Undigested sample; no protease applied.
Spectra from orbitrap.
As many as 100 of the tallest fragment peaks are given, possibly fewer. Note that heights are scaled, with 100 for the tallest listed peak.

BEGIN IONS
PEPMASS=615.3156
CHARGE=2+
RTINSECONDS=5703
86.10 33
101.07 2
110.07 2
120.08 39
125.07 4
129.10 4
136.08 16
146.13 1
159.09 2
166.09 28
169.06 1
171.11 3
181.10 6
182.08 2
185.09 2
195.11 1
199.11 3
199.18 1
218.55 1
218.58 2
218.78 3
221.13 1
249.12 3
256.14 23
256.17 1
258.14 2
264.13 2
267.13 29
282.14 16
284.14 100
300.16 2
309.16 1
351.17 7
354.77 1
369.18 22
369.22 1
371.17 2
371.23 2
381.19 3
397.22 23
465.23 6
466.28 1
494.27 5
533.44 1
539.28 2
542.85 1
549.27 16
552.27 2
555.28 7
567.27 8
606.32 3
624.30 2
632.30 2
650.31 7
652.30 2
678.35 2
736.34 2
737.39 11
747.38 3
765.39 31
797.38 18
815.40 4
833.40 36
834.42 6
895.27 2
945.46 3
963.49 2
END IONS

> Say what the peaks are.
166.09 y1 +F, 267.13 y2 +T, 465.23 y4 +PT, 552.27 y5 +S, 736.34 y7 +PS, 833.40 y8 +P, 284.14 b2 +PW, 397.22 b3 +I, 494.27 b4 +P, 678.35 b6 +PS, 765.39 b7 +S, 963.49 b9 +PT, 249.12 y2-H2O, 815.40 y8-H2O, 747.38 b7-H2O, 256.14 a2, 369.22 a3, 737.39 a7, 171.11 internal PT-CO, 181.10 internal PT-H2O, 185.09 internal PS, 195.11 internal PP, 199.11 internal PT, 264.13 internal PPS-H2O, 282.14 internal PPS, 300.16 internal PTT, 369.18 internal PPSS, 86.10 imm. L/I, 120.08 imm. F, 159.09 imm. W

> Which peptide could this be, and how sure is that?
PWIPPSSPTTF
Confidence: confident

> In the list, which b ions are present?
b2, b3, b4, b6, b7 and b9.

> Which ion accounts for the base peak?
m/z 284.14 is identified as b2, representing the first 2 residues (PW), charge 1+.

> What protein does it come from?
UBA-like domain-containing protein 2 (UBALD2, Q8IYN6), residues 123 to 133.

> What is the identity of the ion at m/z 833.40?
Ion y8 is the peak at m/z 833.40: the last 8 residues (PPSSPTTF), charge 1+.